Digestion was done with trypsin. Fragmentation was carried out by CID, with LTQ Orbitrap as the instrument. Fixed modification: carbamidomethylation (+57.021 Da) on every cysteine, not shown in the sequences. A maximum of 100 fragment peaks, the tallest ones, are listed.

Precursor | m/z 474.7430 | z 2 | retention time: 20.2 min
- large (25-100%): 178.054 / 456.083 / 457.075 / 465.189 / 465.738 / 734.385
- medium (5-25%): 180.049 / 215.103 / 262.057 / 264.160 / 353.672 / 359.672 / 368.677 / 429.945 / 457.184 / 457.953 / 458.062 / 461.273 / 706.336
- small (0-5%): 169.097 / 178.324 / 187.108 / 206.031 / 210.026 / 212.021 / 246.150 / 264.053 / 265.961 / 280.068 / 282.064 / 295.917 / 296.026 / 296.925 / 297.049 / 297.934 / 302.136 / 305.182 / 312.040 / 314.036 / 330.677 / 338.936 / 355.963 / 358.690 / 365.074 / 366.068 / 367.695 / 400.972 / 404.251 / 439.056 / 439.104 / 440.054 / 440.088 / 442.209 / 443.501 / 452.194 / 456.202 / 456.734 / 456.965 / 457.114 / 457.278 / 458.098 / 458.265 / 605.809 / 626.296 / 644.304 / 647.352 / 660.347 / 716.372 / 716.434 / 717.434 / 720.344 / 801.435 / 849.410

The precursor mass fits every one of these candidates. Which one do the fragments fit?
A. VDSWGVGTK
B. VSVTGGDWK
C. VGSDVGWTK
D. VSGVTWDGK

Answer: A
In terms of matched b and y ions, the counts are 10 for A, 2 for B, 1 for C and 2 for D.

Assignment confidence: 0.99
Marked peaks: 305.182 is y3+ +GTK; 404.251 is y4+ +V; 461.273 is y5+ +G; 647.352 is y6+ +W; 734.385 is y7+ +S; 367.695 is y7++; 849.410 is y8+ +D; 215.103 is b2+ +VD; 302.136 is b3+ +S; 644.304 is b6+ +WGV; 716.372 is y7-H2O+; 358.690 is y7-H2O++; 626.296 is b6-H2O+; 187.108 is a2+; 465.738 is prec-H2O++